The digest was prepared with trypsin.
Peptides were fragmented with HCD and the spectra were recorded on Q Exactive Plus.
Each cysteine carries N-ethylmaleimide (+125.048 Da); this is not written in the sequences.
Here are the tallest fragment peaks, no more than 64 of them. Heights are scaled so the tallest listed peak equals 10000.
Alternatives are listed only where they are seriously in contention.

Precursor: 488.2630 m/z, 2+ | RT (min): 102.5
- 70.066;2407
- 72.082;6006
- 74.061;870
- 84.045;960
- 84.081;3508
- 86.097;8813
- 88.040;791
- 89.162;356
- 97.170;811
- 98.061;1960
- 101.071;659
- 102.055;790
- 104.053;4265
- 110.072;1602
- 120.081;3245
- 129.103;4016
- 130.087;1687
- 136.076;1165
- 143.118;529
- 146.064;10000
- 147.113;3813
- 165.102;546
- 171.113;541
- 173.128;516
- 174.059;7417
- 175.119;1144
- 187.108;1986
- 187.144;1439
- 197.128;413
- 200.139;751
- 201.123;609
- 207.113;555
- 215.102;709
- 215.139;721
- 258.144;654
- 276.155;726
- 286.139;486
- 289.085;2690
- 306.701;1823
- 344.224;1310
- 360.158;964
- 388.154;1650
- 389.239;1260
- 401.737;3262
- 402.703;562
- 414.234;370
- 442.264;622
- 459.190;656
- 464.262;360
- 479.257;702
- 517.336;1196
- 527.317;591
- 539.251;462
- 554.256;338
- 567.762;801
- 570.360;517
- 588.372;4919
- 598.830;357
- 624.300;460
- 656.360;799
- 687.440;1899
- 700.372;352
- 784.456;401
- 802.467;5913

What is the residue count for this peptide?
8 residues long.

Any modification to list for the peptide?
Yes, it bears acetylation on the N-terminus.

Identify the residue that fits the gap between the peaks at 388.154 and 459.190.
Spacing 71.036 -> alanine (A), residue mass 71.037.

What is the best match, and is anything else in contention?
1. [+42.0106]-MDVAKLEK, probability 0.99

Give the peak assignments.
147.11,y1
276.16,y2
389.24,y3
517.34,y4
588.37,y5
687.44,y6
344.22,y6^2+
802.47,y7
401.74,y7^2+
174.06,b1
289.09,b2
388.15,b3
459.19,b4
700.37,b6
129.10,y1-H2O
130.09,y1-NH3
258.14,y2-H2O
570.36,y5-H2O
784.46,y7-H2O
146.06,a1
360.16,a3
479.26,p-H2O^2+
143.12,int(VA-CO)
171.11,int(VA)
187.11,int(DV-CO)
200.14,int(AK)
215.10,int(DV)
286.14,int(DVA)
414.23,int(DVAK)
442.26,int(AKLE)
72.08,imm V
84.05,imm E-H2O
84.08,imm K-NH3
86.10,imm L/I
88.04,imm D
102.06,imm E
104.05,imm M

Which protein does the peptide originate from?
Uncharacterized protein, isoform C (Dmel\CG30122, E1JGL8), residues 1 to 8 (not unique: other genes encoding it, 2).